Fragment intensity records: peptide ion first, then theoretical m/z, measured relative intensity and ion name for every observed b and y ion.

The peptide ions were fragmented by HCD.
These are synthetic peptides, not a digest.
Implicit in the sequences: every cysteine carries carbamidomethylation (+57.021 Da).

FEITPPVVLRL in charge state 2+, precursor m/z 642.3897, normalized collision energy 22
mass_to_charge=277.1183 | int=519 | assignment=b2
mass_to_charge=288.2030 | int=20 | assignment=y2
mass_to_charge=390.2024 | int=230 | assignment=b3
mass_to_charge=397.2683 | int=589 | assignment=y7^2
mass_to_charge=401.2871 | int=20 | assignment=y3
mass_to_charge=447.7922 | int=70 | assignment=y8^2
mass_to_charge=491.2500 | int=450 | assignment=b4
mass_to_charge=500.3555 | int=30 | assignment=y4
mass_to_charge=504.3342 | int=60 | assignment=y9^2
mass_to_charge=568.8555 | int=10 | assignment=y10^2
mass_to_charge=576.8424 | int=10 | assignment=b10^2
mass_to_charge=588.3028 | int=20 | assignment=b5
mass_to_charge=696.4767 | int=70 | assignment=y6
mass_to_charge=784.4240 | int=10 | assignment=b7
mass_to_charge=793.5294 | int=999 | assignment=y7
mass_to_charge=894.5771 | int=380 | assignment=y8
mass_to_charge=1007.6612 | int=250 | assignment=y9

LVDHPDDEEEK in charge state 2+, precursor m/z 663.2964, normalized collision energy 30
mass_to_charge=147.1128 | int=160 | assignment=y1
mass_to_charge=213.1598 | int=100 | assignment=b2
mass_to_charge=276.1554 | int=180 | assignment=y2
mass_to_charge=328.1867 | int=70 | assignment=b3
mass_to_charge=405.1980 | int=40 | assignment=y3
mass_to_charge=431.1772 | int=10 | assignment=y7^2
mass_to_charge=465.2456 | int=280 | assignment=b4
mass_to_charge=499.7067 | int=280 | assignment=y8^2
mass_to_charge=534.2406 | int=80 | assignment=y4
mass_to_charge=557.2202 | int=380 | assignment=y9^2
mass_to_charge=606.7544 | int=180 | assignment=y10^2
mass_to_charge=649.2675 | int=80 | assignment=y5
mass_to_charge=677.3253 | int=40 | assignment=b6
mass_to_charge=764.2945 | int=50 | assignment=y6
mass_to_charge=792.3522 | int=90 | assignment=b7
mass_to_charge=861.3472 | int=999 | assignment=y7
mass_to_charge=921.3948 | int=70 | assignment=b8
mass_to_charge=998.4061 | int=120 | assignment=y8
mass_to_charge=1050.4375 | int=250 | assignment=b9
mass_to_charge=1113.4331 | int=280 | assignment=y9
mass_to_charge=1179.4800 | int=170 | assignment=b10
mass_to_charge=1212.5015 | int=10 | assignment=y10

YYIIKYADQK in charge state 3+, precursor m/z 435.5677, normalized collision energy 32
mass_to_charge=147.1128 | int=294 | assignment=y1
mass_to_charge=275.1714 | int=529 | assignment=y2
mass_to_charge=327.1339 | int=470 | assignment=b2
mass_to_charge=376.7005 | int=235 | assignment=y6^2
mass_to_charge=390.1983 | int=235 | assignment=y3
mass_to_charge=433.2425 | int=235 | assignment=y7^2
mass_to_charge=440.2180 | int=59 | assignment=b3
mass_to_charge=461.2354 | int=411 | assignment=y4
mass_to_charge=489.7846 | int=118 | assignment=y8^2
mass_to_charge=571.3162 | int=118 | assignment=y9^2
mass_to_charge=624.2988 | int=999 | assignment=y5
mass_to_charge=752.3937 | int=940 | assignment=y6
mass_to_charge=865.4778 | int=470 | assignment=y7

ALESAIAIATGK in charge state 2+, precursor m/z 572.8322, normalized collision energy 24
mass_to_charge=185.1284 | int=769 | assignment=b2
mass_to_charge=204.1343 | int=80 | assignment=y2
mass_to_charge=305.1819 | int=140 | assignment=y3
mass_to_charge=314.1711 | int=250 | assignment=b3
mass_to_charge=376.2191 | int=300 | assignment=y4
mass_to_charge=401.2031 | int=120 | assignment=b4
mass_to_charge=472.2402 | int=260 | assignment=b5
mass_to_charge=480.7717 | int=170 | assignment=y10^2
mass_to_charge=489.3031 | int=240 | assignment=y5
mass_to_charge=537.3137 | int=80 | assignment=y11^2
mass_to_charge=560.3402 | int=639 | assignment=y6
mass_to_charge=585.3243 | int=160 | assignment=b6
mass_to_charge=656.3614 | int=120 | assignment=b7
mass_to_charge=673.4243 | int=729 | assignment=y7
mass_to_charge=744.4614 | int=320 | assignment=y8
mass_to_charge=769.4454 | int=60 | assignment=b8
mass_to_charge=831.4935 | int=799 | assignment=y9
mass_to_charge=840.4825 | int=40 | assignment=b9
mass_to_charge=941.5302 | int=20 | assignment=b10
mass_to_charge=960.5360 | int=999 | assignment=y10

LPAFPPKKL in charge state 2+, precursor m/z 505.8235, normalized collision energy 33
mass_to_charge=132.1019 | int=120 | assignment=y1
mass_to_charge=211.1441 | int=160 | assignment=b2
mass_to_charge=260.1969 | int=140 | assignment=y2
mass_to_charge=282.1812 | int=140 | assignment=b3
mass_to_charge=291.7023 | int=50 | assignment=y5^2
mass_to_charge=365.2365 | int=40 | assignment=y6^2
mass_to_charge=388.2918 | int=30 | assignment=y3
mass_to_charge=429.2496 | int=50 | assignment=b4
mass_to_charge=440.2762 | int=60 | assignment=b8^2
mass_to_charge=449.2815 | int=529 | assignment=y8^2
mass_to_charge=485.3446 | int=100 | assignment=y4
mass_to_charge=582.3973 | int=999 | assignment=y5
mass_to_charge=729.4658 | int=230 | assignment=y6
mass_to_charge=751.4501 | int=20 | assignment=b7
mass_to_charge=800.5029 | int=240 | assignment=y7
mass_to_charge=897.5557 | int=140 | assignment=y8

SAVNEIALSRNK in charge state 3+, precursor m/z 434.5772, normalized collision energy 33
mass_to_charge=131.0815 | int=869 | assignment=y2^2
mass_to_charge=147.1128 | int=30 | assignment=y1
mass_to_charge=159.0764 | int=340 | assignment=b2
mass_to_charge=258.1448 | int=40 | assignment=b3
mass_to_charge=261.1557 | int=30 | assignment=y2
mass_to_charge=309.1901 | int=40 | assignment=y5^2
mass_to_charge=344.7086 | int=100 | assignment=y6^2
mass_to_charge=372.1878 | int=20 | assignment=b4
mass_to_charge=401.2507 | int=110 | assignment=y7^2
mass_to_charge=417.2568 | int=40 | assignment=y3
mass_to_charge=465.7720 | int=70 | assignment=y8^2
mass_to_charge=501.2303 | int=40 | assignment=b5
mass_to_charge=504.2889 | int=310 | assignment=y4
mass_to_charge=522.7935 | int=280 | assignment=y9^2
mass_to_charge=572.3276 | int=180 | assignment=y10^2
mass_to_charge=607.8462 | int=40 | assignment=y11^2
mass_to_charge=617.3729 | int=390 | assignment=y5
mass_to_charge=688.4100 | int=999 | assignment=y6
mass_to_charge=801.4941 | int=400 | assignment=y7
mass_to_charge=930.5367 | int=160 | assignment=y8
mass_to_charge=1044.5796 | int=60 | assignment=y9

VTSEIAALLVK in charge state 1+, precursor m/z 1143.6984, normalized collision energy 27
mass_to_charge=359.2653 | int=80 | assignment=y3
mass_to_charge=417.1980 | int=50 | assignment=b4
mass_to_charge=472.3493 | int=250 | assignment=y4
mass_to_charge=530.2820 | int=70 | assignment=b5
mass_to_charge=543.3865 | int=210 | assignment=y5
mass_to_charge=601.3192 | int=150 | assignment=b6
mass_to_charge=614.4236 | int=130 | assignment=y6
mass_to_charge=672.3563 | int=549 | assignment=b7
mass_to_charge=727.5076 | int=80 | assignment=y7
mass_to_charge=785.4404 | int=999 | assignment=b8
mass_to_charge=898.5244 | int=889 | assignment=b9
mass_to_charge=943.5823 | int=40 | assignment=y9
mass_to_charge=997.5928 | int=380 | assignment=b10

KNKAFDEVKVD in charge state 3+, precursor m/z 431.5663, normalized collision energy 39
mass_to_charge=134.0448 | int=666 | assignment=y1
mass_to_charge=233.1132 | int=500 | assignment=y2
mass_to_charge=243.1452 | int=750 | assignment=b2
mass_to_charge=361.2082 | int=999 | assignment=y3
mass_to_charge=371.2401 | int=167 | assignment=b3
mass_to_charge=442.2773 | int=167 | assignment=b4
mass_to_charge=460.2766 | int=333 | assignment=y4
mass_to_charge=589.3192 | int=167 | assignment=y5
mass_to_charge=704.3461 | int=167 | assignment=y6
mass_to_charge=833.4152 | int=167 | assignment=b7
mass_to_charge=932.4836 | int=167 | assignment=b8

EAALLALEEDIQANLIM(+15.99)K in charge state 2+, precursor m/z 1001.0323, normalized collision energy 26
mass_to_charge=147.1128 | int=80 | assignment=y1
mass_to_charge=272.1241 | int=360 | assignment=b3
mass_to_charge=294.1482 | int=529 | assignment=y2
mass_to_charge=385.2082 | int=539 | assignment=b4
mass_to_charge=407.2323 | int=599 | assignment=y3
mass_to_charge=498.2922 | int=539 | assignment=b5
mass_to_charge=520.3163 | int=310 | assignment=y4
mass_to_charge=569.3293 | int=999 | assignment=b6
mass_to_charge=634.3593 | int=430 | assignment=y5
mass_to_charge=682.4134 | int=599 | assignment=b7
mass_to_charge=705.3964 | int=579 | assignment=y6
mass_to_charge=811.4560 | int=360 | assignment=b8
mass_to_charge=833.4550 | int=609 | assignment=y7
mass_to_charge=940.4986 | int=240 | assignment=b9
mass_to_charge=946.5390 | int=290 | assignment=y8
mass_to_charge=1055.5255 | int=320 | assignment=b10
mass_to_charge=1061.5659 | int=430 | assignment=y9
mass_to_charge=1168.6096 | int=230 | assignment=b11
mass_to_charge=1190.6085 | int=619 | assignment=y10
mass_to_charge=1319.6511 | int=879 | assignment=y11
mass_to_charge=1367.7053 | int=90 | assignment=b13
mass_to_charge=1432.7352 | int=619 | assignment=y12
mass_to_charge=1503.7723 | int=559 | assignment=y13
mass_to_charge=1616.8564 | int=150 | assignment=y14

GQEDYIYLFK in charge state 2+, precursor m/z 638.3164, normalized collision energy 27
mass_to_charge=147.1128 | int=140 | assignment=y1
mass_to_charge=186.0873 | int=949 | assignment=b2
mass_to_charge=294.1812 | int=320 | assignment=y2
mass_to_charge=315.1299 | int=110 | assignment=b3
mass_to_charge=407.2653 | int=240 | assignment=y3
mass_to_charge=430.1569 | int=40 | assignment=b4
mass_to_charge=570.3286 | int=509 | assignment=y4
mass_to_charge=593.2202 | int=40 | assignment=b5
mass_to_charge=609.8057 | int=10 | assignment=y9^2
mass_to_charge=683.4127 | int=300 | assignment=y5
mass_to_charge=706.3043 | int=30 | assignment=b6
mass_to_charge=846.4760 | int=290 | assignment=y6
mass_to_charge=869.3676 | int=20 | assignment=b7
mass_to_charge=961.5029 | int=500 | assignment=y7
mass_to_charge=982.4517 | int=10 | assignment=b8
mass_to_charge=1090.5455 | int=999 | assignment=y8

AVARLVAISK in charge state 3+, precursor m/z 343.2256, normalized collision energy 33
mass_to_charge=147.1128 | int=500 | assignment=y1
mass_to_charge=171.1128 | int=180 | assignment=b2
mass_to_charge=199.6292 | int=30 | assignment=b4^2
mass_to_charge=234.1448 | int=749 | assignment=y2
mass_to_charge=341.2239 | int=70 | assignment=b7^2
mass_to_charge=347.2289 | int=80 | assignment=y3
mass_to_charge=393.7634 | int=10 | assignment=y7^2
mass_to_charge=398.2510 | int=180 | assignment=b4
mass_to_charge=418.2660 | int=110 | assignment=y4
mass_to_charge=429.2820 | int=260 | assignment=y8^2
mass_to_charge=478.8162 | int=60 | assignment=y9^2
mass_to_charge=511.3351 | int=999 | assignment=b5
mass_to_charge=517.3344 | int=30 | assignment=y5
mass_to_charge=610.4035 | int=360 | assignment=b6
mass_to_charge=630.4185 | int=20 | assignment=y6
mass_to_charge=681.4406 | int=50 | assignment=b7